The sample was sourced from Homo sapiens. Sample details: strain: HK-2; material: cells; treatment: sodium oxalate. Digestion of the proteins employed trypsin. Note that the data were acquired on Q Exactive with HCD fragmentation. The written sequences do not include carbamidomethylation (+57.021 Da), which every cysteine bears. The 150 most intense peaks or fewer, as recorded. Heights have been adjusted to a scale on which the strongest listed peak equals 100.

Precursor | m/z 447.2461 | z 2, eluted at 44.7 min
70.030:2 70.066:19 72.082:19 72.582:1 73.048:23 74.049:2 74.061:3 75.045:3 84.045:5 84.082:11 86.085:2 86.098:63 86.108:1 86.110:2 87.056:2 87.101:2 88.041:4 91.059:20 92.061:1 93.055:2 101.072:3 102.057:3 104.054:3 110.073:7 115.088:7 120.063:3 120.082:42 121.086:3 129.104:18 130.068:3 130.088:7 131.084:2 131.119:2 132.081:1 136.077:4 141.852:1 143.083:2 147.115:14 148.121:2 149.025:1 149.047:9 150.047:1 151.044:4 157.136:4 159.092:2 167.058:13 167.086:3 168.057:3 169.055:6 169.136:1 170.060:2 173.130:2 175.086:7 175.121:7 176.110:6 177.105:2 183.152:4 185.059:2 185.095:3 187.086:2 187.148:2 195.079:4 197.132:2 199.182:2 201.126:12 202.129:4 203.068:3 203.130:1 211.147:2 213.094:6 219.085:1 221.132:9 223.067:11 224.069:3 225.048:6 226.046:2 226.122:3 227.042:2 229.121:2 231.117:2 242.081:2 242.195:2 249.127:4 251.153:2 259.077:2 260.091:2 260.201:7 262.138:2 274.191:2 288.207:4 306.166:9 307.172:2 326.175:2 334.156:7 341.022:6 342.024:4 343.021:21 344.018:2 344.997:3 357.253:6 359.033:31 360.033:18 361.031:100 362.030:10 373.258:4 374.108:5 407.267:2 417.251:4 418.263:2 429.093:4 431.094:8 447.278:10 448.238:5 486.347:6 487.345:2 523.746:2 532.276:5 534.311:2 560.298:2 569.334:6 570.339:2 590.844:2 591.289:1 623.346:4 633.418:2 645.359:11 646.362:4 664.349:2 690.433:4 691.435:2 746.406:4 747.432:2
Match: FTLDELR - 0.85
PTMs: none
Formula: C40H64N10O13
Theoretical neutral mass: 892.4654 Da
Mass error: +13.7 ppm
Bonds covered: 5 of 6
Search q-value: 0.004
Protein: Melanotransferrin (MELTF, P08582)
Protein positions: 465-471
Cleavage: one end was not made by the enzyme
Matched peaks:
  175.121 y1
  288.207 y2
  417.251 y3
  532.276 y4
  645.359 y5
  249.127 b2
  231.117 b2-H2O
  221.132 a2
  74.061 immonium T
  84.045 immonium E-H2O
  86.098 immonium L/I
  88.041 immonium D
  102.057 immonium E
  120.082 immonium F
  121.086 immonium F 13C
  646.362 y5 13C